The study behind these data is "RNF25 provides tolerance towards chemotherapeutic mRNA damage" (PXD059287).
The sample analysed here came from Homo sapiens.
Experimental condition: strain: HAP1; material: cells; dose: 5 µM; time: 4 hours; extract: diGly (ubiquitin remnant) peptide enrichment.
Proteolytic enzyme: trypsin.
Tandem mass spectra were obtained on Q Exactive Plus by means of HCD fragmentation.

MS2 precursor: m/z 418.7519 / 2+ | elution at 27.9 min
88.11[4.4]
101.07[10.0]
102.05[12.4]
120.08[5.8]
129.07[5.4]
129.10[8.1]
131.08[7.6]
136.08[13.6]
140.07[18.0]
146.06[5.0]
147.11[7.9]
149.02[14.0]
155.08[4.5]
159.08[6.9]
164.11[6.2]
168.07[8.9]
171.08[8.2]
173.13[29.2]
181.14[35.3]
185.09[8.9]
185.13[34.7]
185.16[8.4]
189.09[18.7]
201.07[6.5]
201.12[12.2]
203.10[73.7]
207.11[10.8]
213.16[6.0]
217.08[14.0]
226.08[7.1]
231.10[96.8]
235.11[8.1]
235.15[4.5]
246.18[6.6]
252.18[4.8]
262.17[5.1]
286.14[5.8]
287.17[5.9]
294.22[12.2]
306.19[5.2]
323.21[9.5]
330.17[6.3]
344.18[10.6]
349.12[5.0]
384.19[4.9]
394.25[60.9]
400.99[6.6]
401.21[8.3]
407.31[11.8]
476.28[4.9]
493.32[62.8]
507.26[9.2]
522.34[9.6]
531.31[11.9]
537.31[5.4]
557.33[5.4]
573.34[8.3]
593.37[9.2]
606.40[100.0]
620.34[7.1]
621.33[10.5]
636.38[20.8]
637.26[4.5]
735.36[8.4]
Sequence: TELVAAAR(+6.02)
Match confidence: 0.99
Mods: a heavy SILAC label on R8
Molecular formula: C29[13C]6H63N11O12
Calculated mass: 835.4859 Da
Precursor error: +4.0 ppm
Share of listed intensity explained: 51%
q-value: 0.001
Species: Homo sapiens
Neutral mass: 835.489 Da
Residues the ladder does not order: T1-E2
Peak annotations: 102.05 immonium E, 164.11 y1-NH3, 181.14 y1, 185.16 int LV-CO, 203.10 a2, 213.16 int LV, 231.10 b2, 235.15 y2-NH3, 252.18 y2, 306.19 y3-NH3, 323.21 y3, 344.18 b3, 394.25 y4, 493.32 y5, 606.40 y6